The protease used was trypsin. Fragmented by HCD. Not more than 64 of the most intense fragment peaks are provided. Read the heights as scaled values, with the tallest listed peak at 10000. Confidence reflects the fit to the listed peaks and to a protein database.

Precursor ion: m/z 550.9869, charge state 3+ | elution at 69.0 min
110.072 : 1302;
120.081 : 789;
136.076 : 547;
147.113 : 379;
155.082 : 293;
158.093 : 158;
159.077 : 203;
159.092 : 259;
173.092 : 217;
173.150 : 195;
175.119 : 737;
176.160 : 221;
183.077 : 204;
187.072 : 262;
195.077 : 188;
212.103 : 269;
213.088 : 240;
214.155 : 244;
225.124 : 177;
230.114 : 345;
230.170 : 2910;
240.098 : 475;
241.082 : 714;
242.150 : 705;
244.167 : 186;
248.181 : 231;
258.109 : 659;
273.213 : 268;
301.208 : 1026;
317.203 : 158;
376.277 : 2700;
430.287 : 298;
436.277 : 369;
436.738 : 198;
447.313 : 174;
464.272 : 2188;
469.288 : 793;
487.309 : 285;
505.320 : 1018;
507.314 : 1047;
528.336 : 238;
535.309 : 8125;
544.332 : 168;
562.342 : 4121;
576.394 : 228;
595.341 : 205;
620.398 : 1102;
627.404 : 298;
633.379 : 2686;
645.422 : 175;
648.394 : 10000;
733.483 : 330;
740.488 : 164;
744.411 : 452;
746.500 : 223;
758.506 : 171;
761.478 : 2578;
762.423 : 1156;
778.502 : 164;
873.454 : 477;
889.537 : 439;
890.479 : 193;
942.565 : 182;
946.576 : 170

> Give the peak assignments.
y1: 376.277
y2: 505.320
y3: 562.342
y4: 633.379
y5: 762.423
y6: 890.479
b1: 301.208
b2: 464.272
b3: 535.309
b4: 648.394
b5: 761.478
b6: 889.537
y2-H2O: 487.309
y3-H2O: 544.332
y5-H2O: 744.411
y6-NH3: 873.454
y6-H2O^2: 436.738
a1: 273.213
a2: 436.277
a3: 507.314
a4: 620.398
a5: 733.483
GE-CO internal: 159.077
GE internal: 187.072
LQ-CO internal: 214.155
QE-CO internal: 230.114
QE-H2O internal: 240.098
LQ internal: 242.150
QE internal: 258.109
imm(Y): 136.076
intact tag: 230.170

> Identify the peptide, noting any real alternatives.
(+229.16)-AYALLQEAGEK(+229.16)
Confidence: high

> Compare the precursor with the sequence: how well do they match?
Theory gives m/z 550.9871; the error is then -0.3 ppm.